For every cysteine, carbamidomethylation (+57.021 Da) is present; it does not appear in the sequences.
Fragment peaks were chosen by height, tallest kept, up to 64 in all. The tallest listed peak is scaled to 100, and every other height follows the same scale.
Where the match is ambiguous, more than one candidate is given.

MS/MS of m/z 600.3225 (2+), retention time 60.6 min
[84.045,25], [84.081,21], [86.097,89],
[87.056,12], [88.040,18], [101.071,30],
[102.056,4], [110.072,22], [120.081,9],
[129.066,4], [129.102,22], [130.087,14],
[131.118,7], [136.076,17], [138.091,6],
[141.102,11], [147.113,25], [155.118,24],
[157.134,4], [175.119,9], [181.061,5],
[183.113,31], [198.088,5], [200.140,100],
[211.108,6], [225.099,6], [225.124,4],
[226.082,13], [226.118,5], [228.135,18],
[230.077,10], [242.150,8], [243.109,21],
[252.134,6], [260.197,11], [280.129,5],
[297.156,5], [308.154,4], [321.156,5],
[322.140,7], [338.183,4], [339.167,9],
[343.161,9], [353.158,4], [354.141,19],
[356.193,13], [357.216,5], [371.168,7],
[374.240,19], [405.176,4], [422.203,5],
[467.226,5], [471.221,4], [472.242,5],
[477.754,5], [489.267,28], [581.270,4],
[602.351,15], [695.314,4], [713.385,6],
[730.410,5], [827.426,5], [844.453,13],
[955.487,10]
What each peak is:
immonium Q-NH3 84.045
immonium K-NH3 84.081
immonium L/I 86.097
a1+ 87.056
immonium D 88.040
immonium Q 101.071
y1-H2O+ 129.102
y1-NH3+ 130.087
y1+ 147.113
a2+ 200.140
b2-NH3+ 211.108
b2+ 228.135
internal DN 230.077
internal LQ 242.150
internal QN 243.109
y2+ 260.197
b3-H2O+ 338.183
b3-NH3+ 339.167
internal IDN 343.161
b3+ 356.193
y3-NH3+ 357.216
internal QNQ 371.168
y3+ 374.240
internal NQID 471.221
y4-NH3+ 472.242
y8-H2O++ 477.754
y4+ 489.267
b5-NH3+ 581.270
y5+ 602.351
y6-NH3+ 713.385
y6+ 730.410
y7-NH3+ 827.426
y7+ 844.453
y8-NH3+ 955.487
Peptide: NLQNQIDNLK
Estimated probability: 99%
PTMs: none; Molecular formula: C50H86N16O18; Intensity explained: 70%; Cleavages seen: 8 of 9; Order not shown by the fragments: N1-L2

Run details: In terms of species, the sample is from Staphylococcus aureus. Experimental condition: strain: SA191REV (sequence type 239); material: cells; medium: LB. Protease: trypsin. Measurements were performed with Q Exactive HF as the instrument.